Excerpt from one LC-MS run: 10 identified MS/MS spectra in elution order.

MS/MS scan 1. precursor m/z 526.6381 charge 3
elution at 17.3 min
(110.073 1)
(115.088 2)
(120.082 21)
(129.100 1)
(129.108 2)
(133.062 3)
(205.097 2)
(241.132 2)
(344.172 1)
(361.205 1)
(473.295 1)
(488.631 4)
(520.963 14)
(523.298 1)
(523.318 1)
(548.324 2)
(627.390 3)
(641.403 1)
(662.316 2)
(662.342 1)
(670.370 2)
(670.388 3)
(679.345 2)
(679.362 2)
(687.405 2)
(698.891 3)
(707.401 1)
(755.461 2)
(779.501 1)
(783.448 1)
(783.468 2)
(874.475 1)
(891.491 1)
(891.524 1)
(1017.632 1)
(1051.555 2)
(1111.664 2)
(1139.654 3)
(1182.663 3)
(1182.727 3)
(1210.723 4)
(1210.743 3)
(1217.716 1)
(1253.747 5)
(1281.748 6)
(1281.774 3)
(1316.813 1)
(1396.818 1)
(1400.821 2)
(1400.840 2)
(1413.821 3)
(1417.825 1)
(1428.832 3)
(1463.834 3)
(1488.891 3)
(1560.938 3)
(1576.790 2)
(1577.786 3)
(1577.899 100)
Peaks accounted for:
133.062,y1 +N
679.345,y6
891.491,y8 +LV
1217.716,y11 +IGR
205.097,b2 +FG
361.205,b3 +R
687.405,b6 +IGR
662.316,y6-17
874.475,y8-17
1413.821,y13-17
707.401,y13-17^2+
344.172,b3-17
670.370,b6-17
783.468,b7-17
1139.654,b10-17
1210.723,b11-17
1281.748,b12-17
641.403,b12-17^2+
1428.832,b13-17
520.963,prec-17^3+
1577.899,prec
120.082,imm. F
Peptide call: FGRIGRLVTRAAFN
ID confidence: 90%

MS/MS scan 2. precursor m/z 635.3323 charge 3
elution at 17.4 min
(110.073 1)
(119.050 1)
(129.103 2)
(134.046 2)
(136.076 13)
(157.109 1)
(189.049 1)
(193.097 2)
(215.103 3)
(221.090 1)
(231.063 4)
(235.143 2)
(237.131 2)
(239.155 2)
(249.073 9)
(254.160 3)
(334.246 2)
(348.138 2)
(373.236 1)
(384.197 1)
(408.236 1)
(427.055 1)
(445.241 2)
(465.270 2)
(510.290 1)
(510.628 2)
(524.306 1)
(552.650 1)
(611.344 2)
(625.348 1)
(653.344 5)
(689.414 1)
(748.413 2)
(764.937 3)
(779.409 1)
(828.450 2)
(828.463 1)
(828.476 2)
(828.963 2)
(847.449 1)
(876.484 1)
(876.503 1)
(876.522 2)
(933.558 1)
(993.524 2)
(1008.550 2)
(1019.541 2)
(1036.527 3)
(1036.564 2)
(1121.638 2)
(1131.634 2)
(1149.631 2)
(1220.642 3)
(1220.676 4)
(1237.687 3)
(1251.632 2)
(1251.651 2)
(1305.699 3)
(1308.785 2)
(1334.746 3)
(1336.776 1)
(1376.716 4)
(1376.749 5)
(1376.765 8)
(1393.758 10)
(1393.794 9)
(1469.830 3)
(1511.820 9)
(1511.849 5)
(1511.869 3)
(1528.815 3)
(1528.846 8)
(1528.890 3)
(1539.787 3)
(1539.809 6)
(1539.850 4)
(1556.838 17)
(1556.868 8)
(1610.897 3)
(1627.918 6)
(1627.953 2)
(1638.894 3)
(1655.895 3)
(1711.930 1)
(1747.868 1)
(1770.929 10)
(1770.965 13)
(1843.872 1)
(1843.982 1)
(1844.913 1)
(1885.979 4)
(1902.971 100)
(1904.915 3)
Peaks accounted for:
134.046,y1 +D
249.073,y2 +D
348.138,y3 +V
1251.632,y11
1747.868,y16
254.160,b2 +RP
524.306,b5 +GRG
653.344,b6 +E
1237.687,b11
1393.794,b13 +VG
1556.838,b14 +Y
1655.895,b15 +V
828.463,b15^2+
1770.929,b16 +D
231.063,y2-18
237.131,b2-17
445.241,b8-17^2+
1036.527,b9-17
1149.631,b10-17
1220.676,b11-17
1376.749,b13-17
1539.809,b14-17
1638.894,b15-17
625.348,a6
1528.846,a14
1627.918,a15
136.076,imm. Y
Peptide call: RPGRGEPRFIAVGYVDD
ID confidence: 99%

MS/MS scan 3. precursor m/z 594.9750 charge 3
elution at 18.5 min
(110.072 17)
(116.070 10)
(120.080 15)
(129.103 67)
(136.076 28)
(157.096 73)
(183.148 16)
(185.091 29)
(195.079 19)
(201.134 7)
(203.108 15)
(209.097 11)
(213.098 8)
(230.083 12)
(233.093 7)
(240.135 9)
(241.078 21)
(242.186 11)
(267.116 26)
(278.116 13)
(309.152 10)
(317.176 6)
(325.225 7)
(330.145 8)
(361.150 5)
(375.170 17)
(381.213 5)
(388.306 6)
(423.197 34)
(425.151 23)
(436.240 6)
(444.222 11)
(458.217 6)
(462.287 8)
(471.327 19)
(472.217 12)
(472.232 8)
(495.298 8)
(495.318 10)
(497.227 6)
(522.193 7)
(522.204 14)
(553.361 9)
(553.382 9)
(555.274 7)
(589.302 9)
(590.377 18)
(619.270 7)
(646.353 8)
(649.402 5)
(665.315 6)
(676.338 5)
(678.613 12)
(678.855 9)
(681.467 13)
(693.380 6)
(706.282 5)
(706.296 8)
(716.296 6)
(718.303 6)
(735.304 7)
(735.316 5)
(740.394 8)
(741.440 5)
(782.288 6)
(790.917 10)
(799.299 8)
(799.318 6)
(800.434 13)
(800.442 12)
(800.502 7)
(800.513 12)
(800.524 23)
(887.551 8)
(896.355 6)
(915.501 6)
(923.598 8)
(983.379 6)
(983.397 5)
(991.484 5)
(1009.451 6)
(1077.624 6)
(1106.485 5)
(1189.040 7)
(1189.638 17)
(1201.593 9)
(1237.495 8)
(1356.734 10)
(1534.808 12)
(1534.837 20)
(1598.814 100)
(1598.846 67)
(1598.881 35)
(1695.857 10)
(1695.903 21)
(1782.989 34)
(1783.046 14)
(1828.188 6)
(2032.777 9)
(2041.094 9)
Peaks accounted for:
462.287,y4
590.377,y5 +K
800.524,y7 +PI
1077.624,y9 +YN
1598.814,y13
1695.857,y14 +P
185.091,b2 +SP
706.282,b6
983.397,b8 +YN
116.070,y2-17^2+
1534.808,y13-64
790.917,y13-18^2+
157.096,a2
589.302,prec-17^3+
309.152,int. PPN
375.170,int. PNY
425.151,int. NYM[Oxidation]
471.327,int. KTLK
472.217,int. PPNY
522.193,int. PNYM[Oxidation]
553.361,int. PIKTL
681.467,int. PIKTLK
799.299,int. PNYM[Oxidation]YN
136.076,imm. Y
Peptide call: SPPNYM[Oxidation]YNPIKTLKT
ID confidence: 90%

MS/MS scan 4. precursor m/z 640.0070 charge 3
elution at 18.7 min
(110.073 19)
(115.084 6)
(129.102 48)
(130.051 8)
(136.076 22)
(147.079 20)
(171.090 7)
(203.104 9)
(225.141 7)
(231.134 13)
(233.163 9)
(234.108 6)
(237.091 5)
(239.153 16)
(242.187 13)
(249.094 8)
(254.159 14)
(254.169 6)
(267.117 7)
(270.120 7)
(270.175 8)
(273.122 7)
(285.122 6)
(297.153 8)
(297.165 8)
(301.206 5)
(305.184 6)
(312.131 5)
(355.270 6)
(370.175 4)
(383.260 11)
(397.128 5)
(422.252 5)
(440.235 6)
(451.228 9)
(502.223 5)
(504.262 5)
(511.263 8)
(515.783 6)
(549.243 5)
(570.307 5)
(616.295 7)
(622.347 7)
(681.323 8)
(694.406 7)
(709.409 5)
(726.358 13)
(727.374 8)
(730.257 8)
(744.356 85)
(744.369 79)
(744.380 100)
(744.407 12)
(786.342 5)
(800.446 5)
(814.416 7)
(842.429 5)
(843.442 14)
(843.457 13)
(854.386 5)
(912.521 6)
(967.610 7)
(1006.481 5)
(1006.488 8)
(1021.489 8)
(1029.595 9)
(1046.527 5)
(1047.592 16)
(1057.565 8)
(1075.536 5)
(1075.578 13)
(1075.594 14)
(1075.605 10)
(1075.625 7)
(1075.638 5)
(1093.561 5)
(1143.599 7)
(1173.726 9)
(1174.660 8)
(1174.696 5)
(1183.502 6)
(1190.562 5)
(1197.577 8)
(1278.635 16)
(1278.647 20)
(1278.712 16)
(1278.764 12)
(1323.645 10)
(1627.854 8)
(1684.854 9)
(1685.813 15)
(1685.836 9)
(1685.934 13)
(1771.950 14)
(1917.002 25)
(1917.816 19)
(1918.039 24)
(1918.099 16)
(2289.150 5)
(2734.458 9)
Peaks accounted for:
147.079,y1 +Q
234.108,y2 +S
744.369,y7
843.442,y8 +V
1006.488,y9 +Y
1093.561,y10 +S
242.187,b2 +IK
355.270,b3 +L
912.521,b8
1075.578,b9 +Y
1174.660,b10 +V
1627.854,b14
814.416,b14^2+
1684.854,b15 +G
1771.950,b16 +S
130.051,y1-17
273.122,y3-18
726.358,y7-18
1075.536,y10-18
1190.562,y11-17
694.406,b6-17
1057.565,b9-18
1047.592,a9
511.263,int. PREAG
136.076,imm. Y
1685.836,b15 isotope
Peptide call: IKLLNENSYVPREAGSQ
ID confidence: 99%

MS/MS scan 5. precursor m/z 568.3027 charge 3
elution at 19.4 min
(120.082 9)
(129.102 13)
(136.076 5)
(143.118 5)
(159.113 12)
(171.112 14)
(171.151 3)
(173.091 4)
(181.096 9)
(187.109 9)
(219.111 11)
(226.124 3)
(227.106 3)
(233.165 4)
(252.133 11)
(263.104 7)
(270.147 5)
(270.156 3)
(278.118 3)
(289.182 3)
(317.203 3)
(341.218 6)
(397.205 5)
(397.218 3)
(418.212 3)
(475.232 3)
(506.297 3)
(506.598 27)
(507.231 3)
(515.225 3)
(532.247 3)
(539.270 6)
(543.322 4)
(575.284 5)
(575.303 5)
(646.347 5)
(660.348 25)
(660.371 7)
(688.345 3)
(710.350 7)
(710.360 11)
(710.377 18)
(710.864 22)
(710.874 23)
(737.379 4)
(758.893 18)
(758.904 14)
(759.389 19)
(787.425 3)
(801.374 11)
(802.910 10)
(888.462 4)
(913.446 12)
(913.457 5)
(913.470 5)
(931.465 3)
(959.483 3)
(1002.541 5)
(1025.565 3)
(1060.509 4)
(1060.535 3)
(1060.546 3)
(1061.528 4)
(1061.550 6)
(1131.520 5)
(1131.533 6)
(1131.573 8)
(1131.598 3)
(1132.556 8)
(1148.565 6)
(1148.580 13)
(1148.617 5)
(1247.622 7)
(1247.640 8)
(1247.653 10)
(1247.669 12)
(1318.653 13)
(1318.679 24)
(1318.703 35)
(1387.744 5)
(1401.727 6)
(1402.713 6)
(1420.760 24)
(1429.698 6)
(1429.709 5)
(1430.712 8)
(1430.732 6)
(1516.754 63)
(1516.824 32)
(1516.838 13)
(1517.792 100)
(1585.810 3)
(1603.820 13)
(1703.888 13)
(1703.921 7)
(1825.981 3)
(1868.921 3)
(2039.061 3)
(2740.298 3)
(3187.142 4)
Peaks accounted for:
418.212,y3 +NRE
532.247,y4 +N
688.345,y5 +R
539.270,y8^2+ +FLE
1148.580,y9 +A
1247.653,y10 +V
1318.679,y11 +A
710.377,y12^2+ +T
1516.754,y13 +P
758.893,y13^2+
1603.820,y14 +S
187.109,b2 +VS
515.225,y4-17
913.446,y7-17
1060.509,y8-17
1131.573,y9-17
1401.727,y12-18
1402.713,y12-17
1585.810,y14-18
159.113,a2
252.133,int. PTA-18
270.147,int. PTA
120.082,imm. F
710.874,y12^2+ isotope
759.389,y13^2+ isotope
1061.528,y8-17 isotope
Peptide call: VSPTAVAFLERNNRE
ID confidence: 99%

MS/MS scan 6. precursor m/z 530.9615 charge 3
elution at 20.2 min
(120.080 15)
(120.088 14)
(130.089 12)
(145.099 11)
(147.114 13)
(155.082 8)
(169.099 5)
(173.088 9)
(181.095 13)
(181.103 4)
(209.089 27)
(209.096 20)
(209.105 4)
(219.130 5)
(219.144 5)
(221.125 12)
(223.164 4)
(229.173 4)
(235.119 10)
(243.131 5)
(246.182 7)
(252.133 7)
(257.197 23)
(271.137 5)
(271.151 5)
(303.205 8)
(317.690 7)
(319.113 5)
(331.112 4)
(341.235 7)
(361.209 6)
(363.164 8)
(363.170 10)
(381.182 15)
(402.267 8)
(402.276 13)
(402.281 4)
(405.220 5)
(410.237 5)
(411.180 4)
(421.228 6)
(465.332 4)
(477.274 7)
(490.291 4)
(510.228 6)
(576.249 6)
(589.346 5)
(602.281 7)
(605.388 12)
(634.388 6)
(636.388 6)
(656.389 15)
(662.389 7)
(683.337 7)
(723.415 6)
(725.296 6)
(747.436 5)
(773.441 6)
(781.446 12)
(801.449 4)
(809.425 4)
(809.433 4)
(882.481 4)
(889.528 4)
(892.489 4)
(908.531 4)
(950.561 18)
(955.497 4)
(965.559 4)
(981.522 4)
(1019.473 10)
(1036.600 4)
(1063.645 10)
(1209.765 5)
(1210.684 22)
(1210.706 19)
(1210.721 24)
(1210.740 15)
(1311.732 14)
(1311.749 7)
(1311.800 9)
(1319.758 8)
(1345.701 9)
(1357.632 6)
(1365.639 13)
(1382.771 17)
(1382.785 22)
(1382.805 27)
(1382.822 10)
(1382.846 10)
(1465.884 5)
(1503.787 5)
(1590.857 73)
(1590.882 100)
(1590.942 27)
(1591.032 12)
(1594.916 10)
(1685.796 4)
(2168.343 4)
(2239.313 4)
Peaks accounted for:
147.114,y1 +K
246.182,y2 +V
303.205,y3 +G
402.267,y4 +V
636.388,y6 +PH
723.415,y7 +S
950.561,y9 +AR
1063.645,y10 +L
1210.706,y11 +F
1311.749,y12 +T
656.389,y12^2+
1382.785,y13 +A
209.089,b2 +[Gln->pyro-Glu]-QP
381.182,b4 +AT
955.497,b9
1345.701,b13
130.089,y1-17
363.164,b4-18
510.228,b5-18
181.095,a2
252.133,a3
1590.882,prec
341.235,int. LAR
120.080,imm. F
Peptide call: [Gln->pyro-Glu]-QPATFLARSPHVGVK
ID confidence: 99%

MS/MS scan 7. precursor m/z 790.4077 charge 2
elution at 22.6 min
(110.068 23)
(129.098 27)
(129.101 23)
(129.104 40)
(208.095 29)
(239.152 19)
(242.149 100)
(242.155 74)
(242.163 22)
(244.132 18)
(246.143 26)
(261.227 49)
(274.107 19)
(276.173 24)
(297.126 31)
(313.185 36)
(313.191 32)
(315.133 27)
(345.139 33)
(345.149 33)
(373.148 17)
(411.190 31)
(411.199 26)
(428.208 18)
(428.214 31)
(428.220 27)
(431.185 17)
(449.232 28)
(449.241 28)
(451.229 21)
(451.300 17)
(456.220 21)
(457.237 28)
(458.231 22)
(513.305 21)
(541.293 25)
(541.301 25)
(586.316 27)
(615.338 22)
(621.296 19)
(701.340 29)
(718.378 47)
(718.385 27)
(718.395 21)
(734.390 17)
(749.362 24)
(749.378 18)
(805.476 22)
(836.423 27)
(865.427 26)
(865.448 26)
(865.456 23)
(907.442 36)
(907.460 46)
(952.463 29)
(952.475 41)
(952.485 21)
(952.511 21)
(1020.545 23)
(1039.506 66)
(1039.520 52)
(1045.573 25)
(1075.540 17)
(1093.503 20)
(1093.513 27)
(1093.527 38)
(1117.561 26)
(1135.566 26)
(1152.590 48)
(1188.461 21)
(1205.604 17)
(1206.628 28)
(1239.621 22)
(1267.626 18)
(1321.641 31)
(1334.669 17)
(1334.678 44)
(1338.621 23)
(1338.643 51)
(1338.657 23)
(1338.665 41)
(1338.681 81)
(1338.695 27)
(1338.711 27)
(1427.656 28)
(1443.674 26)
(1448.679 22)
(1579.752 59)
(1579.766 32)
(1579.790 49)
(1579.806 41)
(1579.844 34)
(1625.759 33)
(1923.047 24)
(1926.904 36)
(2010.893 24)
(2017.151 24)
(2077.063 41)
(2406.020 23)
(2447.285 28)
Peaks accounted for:
246.143,y2 +LN
718.378,y6
865.448,y7 +F
952.475,y8 +S
1039.506,y9 +S
1152.590,y10 +L
1267.626,y11 +D
1338.657,y12 +A
242.149,b2 +LQ
313.185,b3 +A
428.214,b4 +D
541.301,b5 +L
1205.604,b11
1334.669,b12 +E
701.340,y6-17
1135.566,y10-17
1321.641,y12-17
1448.679,y13-18
411.190,b4-17
513.305,a5
1579.790,prec
315.133,int. QAD
345.139,int. SQE
458.231,int. SQEL
Peptide call: LQADLSSFKSQELN
ID confidence: 99%

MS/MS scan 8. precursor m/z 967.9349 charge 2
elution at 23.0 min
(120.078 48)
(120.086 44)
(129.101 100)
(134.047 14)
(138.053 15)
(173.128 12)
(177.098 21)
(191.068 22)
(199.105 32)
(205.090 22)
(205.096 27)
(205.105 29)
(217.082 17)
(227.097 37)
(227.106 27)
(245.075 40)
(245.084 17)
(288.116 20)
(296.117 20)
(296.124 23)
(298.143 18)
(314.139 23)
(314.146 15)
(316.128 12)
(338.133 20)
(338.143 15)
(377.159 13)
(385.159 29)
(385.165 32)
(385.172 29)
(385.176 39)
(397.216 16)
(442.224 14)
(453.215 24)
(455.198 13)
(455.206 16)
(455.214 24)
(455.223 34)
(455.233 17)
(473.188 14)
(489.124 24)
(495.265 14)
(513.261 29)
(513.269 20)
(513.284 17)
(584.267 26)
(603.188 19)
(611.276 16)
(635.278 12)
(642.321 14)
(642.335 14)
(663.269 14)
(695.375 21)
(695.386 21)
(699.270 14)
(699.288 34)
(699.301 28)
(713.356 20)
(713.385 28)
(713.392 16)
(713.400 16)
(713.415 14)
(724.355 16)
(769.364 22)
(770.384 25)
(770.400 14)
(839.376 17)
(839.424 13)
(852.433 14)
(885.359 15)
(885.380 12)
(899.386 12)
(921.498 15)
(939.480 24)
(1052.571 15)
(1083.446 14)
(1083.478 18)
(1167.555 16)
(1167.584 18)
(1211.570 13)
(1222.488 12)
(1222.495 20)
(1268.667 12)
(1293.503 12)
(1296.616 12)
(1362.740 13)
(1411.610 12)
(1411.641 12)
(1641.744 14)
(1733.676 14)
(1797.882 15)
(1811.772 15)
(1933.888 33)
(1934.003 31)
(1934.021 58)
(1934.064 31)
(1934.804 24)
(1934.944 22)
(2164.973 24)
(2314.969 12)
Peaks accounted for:
134.047,y1 +D
191.068,y2 +G
338.133,y3 +F
1222.488,y11
1293.503,y12 +A
513.284,b5
642.335,b6 +E
713.385,b7 +A
939.480,b9 +PE
1052.571,b10 +L
1167.584,b11 +D
1296.616,b12 +E
1411.641,b13 +D
377.159,y4-18
695.375,b7-18
921.498,b9-18
173.128,a2
120.078,imm. F
Peptide call: SLKPSEAPELDEDEGFGD
ID confidence: 99%

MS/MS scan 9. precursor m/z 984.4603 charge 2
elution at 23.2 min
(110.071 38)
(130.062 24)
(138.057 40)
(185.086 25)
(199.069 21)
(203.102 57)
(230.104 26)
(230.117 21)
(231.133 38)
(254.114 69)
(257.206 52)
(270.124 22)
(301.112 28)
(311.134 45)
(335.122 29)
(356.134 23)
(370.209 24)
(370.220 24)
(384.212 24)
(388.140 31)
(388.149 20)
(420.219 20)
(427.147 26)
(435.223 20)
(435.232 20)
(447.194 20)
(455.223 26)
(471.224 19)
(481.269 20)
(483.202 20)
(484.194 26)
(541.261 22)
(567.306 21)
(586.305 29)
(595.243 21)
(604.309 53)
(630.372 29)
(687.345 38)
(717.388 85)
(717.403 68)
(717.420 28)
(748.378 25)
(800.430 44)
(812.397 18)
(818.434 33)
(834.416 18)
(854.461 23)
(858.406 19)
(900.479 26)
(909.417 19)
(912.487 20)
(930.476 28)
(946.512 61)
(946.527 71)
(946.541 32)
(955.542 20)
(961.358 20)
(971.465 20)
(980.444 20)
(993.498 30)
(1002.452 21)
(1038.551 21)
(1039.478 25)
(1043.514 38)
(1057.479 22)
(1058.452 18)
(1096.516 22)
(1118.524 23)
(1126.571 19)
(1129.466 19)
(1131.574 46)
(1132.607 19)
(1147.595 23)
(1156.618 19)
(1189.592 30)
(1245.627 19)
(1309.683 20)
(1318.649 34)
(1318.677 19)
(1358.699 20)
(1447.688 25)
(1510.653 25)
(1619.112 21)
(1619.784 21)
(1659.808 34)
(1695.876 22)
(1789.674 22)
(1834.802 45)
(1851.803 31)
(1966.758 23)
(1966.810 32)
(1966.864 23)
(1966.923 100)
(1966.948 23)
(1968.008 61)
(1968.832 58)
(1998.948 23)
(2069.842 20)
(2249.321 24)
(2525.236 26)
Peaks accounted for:
203.102,y2 +SP
185.086,b2 +SP
604.309,b6
717.388,b7 +I
818.434,b8 +T
946.512,b9 +Q
1132.607,b10 +W
1189.592,b11 +G
1318.649,b12 +E
1447.688,b13 +E
254.114,b3-18
311.134,b4-18
586.305,b6-18
800.430,b8-18
1834.802,b18-18
370.209,int. PSGK
420.219,int. SGKF
Peptide call: SPSGKFITQWGEESSGSSP
ID confidence: 99%

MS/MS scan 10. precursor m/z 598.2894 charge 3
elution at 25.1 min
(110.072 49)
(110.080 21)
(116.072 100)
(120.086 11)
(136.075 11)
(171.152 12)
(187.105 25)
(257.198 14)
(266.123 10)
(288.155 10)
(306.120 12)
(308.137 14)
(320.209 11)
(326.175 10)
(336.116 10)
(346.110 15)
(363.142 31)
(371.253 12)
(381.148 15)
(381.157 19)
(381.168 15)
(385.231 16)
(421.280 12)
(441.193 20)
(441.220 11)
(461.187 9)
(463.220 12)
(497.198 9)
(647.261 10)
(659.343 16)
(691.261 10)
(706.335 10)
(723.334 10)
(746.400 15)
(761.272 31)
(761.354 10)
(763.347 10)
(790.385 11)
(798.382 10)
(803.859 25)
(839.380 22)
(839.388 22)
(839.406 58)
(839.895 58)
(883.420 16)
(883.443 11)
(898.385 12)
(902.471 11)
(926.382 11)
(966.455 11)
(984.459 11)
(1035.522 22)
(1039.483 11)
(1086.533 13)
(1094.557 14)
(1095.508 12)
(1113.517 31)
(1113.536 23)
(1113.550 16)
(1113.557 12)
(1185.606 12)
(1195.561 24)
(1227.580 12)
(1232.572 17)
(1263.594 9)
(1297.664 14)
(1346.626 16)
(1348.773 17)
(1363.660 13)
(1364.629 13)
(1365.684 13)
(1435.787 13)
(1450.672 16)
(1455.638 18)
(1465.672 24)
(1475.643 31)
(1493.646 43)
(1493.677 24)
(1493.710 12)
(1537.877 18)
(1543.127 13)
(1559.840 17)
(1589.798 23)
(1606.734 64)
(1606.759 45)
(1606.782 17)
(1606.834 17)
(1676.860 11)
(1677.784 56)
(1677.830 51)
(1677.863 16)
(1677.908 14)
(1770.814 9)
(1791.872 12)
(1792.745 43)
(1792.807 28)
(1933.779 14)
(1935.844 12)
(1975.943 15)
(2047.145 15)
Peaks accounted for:
116.072,y1 +P
187.105,y2 +A
1677.830,y15
839.406,y15^2+
381.148,b3 +DQH
706.335,b6 +PID
763.347,b7 +G
926.382,b8 +Y
1039.483,b9 +L
1263.594,b11 +SH
1364.629,b12 +T
1493.677,b13 +E
1606.759,b14 +L
803.859,b14^2+
1677.784,b15 +A
839.388,b15^2+
1297.664,y12-18
363.142,b3-18
461.187,b4-17
1346.626,b12-18
1475.643,b13-18
1465.672,a13
326.175,int. PID
336.116,int. DGY
659.343,int. PIDGYL
110.072,imm. H
136.075,imm. Y
839.895,y15^2+ isotope
Peptide call: DQHPIDGYLSHTELAP
ID confidence: 99%

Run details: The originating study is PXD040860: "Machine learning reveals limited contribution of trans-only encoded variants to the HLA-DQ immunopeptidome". Source organism: Homo sapiens. Experimental condition: run type: fraction series; strain: IHW09100; material: HLA-homozygous B lymphoblastoid cells; medium: RPMI with 15% fetal bovine serum and sodium pyruvate; extract: HLA-DQ-bound peptides (SPVL3 antibody affinity eluate); fraction: RP-HPLC fraction 21. No protease was used to prepare these peptides. Instrument used: TripleTOF 5600.